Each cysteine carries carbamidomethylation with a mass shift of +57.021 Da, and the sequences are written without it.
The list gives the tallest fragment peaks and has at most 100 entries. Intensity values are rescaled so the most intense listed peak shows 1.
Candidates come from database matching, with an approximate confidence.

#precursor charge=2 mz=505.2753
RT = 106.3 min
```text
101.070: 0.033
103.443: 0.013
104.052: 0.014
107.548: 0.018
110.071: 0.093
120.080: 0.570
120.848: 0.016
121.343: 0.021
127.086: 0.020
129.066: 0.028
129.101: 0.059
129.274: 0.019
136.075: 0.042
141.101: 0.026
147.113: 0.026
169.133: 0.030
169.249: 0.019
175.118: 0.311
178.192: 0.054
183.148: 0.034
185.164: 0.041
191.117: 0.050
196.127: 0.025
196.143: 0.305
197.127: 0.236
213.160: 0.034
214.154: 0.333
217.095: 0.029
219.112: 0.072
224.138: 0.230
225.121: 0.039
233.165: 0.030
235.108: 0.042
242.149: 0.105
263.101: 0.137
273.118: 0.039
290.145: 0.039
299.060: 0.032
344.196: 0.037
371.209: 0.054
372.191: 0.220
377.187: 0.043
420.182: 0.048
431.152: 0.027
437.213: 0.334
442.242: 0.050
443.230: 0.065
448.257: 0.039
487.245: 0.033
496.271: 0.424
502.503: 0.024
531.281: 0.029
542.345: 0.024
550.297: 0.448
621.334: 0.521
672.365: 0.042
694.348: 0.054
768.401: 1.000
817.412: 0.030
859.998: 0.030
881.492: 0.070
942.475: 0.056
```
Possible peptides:
1. QLFALFDR (0.99)
Theoretical neutral mass: 1008.5393 Da
Matched intensity: 75%
Bond coverage: 7 of 7
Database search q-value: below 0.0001
Neutral mass: 1008.536 Da
Marked peaks:
- y(1), 175.118
- y(2), 290.145
- y(3), 437.213
- y(4), 550.297
- y(5), 621.334
- y(6), 768.401
- y(7), 881.492
- b(2), 242.149
- y(2)-NH3, 273.118
- y(3)-NH3, 420.182
- b(2)-H2O, 224.138
- b(2)-NH3, 225.121
- b(3)-H2O, 371.209
- b(3)-NH3, 372.191
- b(4)-H2O, 442.242
- b(4)-NH3, 443.230
- a(1), 101.070
- a(2), 214.154
- prec-H2O++, 496.271
- internal FA-CO, 191.117
- internal FA, 219.112
- internal FD-CO, 235.108
- internal FD, 263.101
- immonium F, 120.080

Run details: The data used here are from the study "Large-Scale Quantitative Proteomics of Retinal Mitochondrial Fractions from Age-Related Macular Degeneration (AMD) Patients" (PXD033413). The biological source of the sample is Homo sapiens. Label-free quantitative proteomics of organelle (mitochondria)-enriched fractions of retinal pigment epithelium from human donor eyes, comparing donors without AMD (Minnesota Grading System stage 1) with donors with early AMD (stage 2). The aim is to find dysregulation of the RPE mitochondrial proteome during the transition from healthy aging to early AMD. Experimental condition: material: retinal pigment epithelium, organelle-enriched fraction; clinical group: early AMD (Minnesota Grading System stage 2). Enzymatic digestion was performed using trypsin. The peptides were measured on Orbitrap Fusion Lumos.